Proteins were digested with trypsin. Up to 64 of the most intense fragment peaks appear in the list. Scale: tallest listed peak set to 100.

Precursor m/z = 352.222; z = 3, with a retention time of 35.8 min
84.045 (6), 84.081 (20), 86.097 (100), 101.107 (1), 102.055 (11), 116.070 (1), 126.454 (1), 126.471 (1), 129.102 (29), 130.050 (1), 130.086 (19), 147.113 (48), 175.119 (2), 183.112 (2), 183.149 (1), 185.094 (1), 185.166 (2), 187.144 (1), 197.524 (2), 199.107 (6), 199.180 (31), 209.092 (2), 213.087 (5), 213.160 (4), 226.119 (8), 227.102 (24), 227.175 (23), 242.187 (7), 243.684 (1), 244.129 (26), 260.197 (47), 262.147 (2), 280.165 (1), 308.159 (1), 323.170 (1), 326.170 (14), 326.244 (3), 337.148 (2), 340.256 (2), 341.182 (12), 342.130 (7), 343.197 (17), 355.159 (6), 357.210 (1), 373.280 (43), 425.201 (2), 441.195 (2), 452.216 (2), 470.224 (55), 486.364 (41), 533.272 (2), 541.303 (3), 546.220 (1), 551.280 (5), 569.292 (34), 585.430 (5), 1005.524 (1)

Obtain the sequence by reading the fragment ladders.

A precursor at m/z 352.222 with charge 3+ means a neutral mass of 1053.644 Da.

The y ions, taken from the C-terminus, build up from water plus a proton (19.018):
y1 147.113: +128.095 = K
y2 260.197: +113.084 = L/I
y3 373.280: +113.083 = L/I
y4 486.364: +113.084 = L/I
y5 585.430: +99.066 = V
Difference between MH+ and the last y ion: 469.22 = an unread stretch

The b ladder begins at 1.007 (a proton) and is read from the N-terminus:
b2 244.129: +243.122 = tentatively D + K, or R + S, order unknown
b3 341.182: +97.053 = P
b4 470.224: +129.042 = E
b5 569.292: +99.068 = V

These steps get as far as <243.122>PEVLLLK, leaving the gaps open. Read L as L or I.

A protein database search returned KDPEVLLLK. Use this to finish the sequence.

243.122 Da is KD, whose residues add up to 243.122.
Whole peptide: calculated 1053.643 Da, measured 1053.644.

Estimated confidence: 99%
Fragment matches:
86.097: Imm-L/I
470.224: b4
147.113: y1
260.197: y2
373.280: y3
486.364: y4
569.292: b5
199.180: LL-CO internal
129.102: y1-H2O
244.129: b2
227.102: b2-NH3
227.175: LL internal
84.081: Imm-K-NH3
130.086: y1-NH3
326.170: PEV internal
341.182: b3
102.055: Imm-E
226.119: b2-H2O
342.130: DPE internal
242.187: y2-H2O
84.045: Imm-E-H2O
213.087: DP internal
551.280: b5-H2O
585.430: y5
213.160: VL internal
326.244: VLL internal
185.166: VL-CO internal
452.216: b4-H2O
441.195: DPEV internal
340.256: LLL internal
323.170: b3-H2O
308.159: PEV-H2O internal
243.684: y4 2+
185.094: DP-CO internal
187.144: y3 2+
101.107: a1